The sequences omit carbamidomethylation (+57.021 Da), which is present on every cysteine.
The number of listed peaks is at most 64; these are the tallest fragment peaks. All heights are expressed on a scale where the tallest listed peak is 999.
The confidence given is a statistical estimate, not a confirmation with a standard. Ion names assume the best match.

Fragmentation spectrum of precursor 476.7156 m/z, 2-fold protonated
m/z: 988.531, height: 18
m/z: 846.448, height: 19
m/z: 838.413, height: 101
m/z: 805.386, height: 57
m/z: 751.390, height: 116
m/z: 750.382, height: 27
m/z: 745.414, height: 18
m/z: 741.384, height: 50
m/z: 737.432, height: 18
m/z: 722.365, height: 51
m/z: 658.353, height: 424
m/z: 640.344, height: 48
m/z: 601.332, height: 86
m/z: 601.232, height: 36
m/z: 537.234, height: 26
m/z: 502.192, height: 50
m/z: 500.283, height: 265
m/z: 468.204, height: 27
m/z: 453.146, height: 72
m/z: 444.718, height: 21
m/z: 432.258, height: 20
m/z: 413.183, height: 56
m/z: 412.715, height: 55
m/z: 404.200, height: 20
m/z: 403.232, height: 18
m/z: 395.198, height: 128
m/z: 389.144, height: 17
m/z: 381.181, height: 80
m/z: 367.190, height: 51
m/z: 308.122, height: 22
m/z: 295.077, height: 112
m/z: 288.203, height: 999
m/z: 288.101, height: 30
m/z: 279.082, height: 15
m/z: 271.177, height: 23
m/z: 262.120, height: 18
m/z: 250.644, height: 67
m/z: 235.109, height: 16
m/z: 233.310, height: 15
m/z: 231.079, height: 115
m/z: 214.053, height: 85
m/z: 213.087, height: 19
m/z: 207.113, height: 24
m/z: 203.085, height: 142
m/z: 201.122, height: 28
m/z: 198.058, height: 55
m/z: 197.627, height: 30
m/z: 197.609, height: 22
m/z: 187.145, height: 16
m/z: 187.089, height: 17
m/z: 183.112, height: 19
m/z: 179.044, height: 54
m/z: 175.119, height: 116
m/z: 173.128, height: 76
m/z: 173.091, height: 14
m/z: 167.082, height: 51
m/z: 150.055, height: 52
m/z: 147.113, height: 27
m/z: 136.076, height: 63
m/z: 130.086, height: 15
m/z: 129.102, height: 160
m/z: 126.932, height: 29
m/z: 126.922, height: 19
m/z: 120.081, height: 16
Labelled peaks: y1+ +R (175.119); y2+ +I (288.203); y3+ +D (403.232); y4+ +P (500.283); y4++ (250.644); y5+ +T (601.332); y6+ +G (658.353); y7+ +M[Oxidation] (805.386); b2+ +M[Oxidation]M[Oxidation] (295.077); b4+ +GT (453.146); y2-NH3+ (271.177); y6-H2O+ (640.344); y7-CH4SO+ (741.384); b2-CH4SO+ (231.079); b3-CH4SO+ (288.101); b6-CH4SO+ (601.232); parent-CH4SO++ (444.718); parent-NH3++ (468.204); internal-PD (213.087)
Match: M[Oxidation]M[Oxidation]GTPDIR [99%]
Chemical formula: C37H65N11O14S2; Monoisotopic mass: 951.4154 Da; Precursor error: +1.3 ppm; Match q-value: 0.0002; Source protein: Large ribosomal subunit protein eL31 (rpl31, A0A2B4S1A7); Residues: 53-60; Taxon: Stylophora pistillata; Precursor neutral mass: 951.417 Da; Order not shown by the fragments: none

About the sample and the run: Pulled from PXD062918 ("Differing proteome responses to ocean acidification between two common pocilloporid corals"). The sample material stems from Stylophora pistillata. Recorded for this sample: material: whole body tissue; treatment: seawater pCO2 ~940 ppm; time: 62 days; medium: seawater at 28 C; method: Q Exactive HF, label-free. Proteolysis: trypsin. Acquired with HCD fragmentation.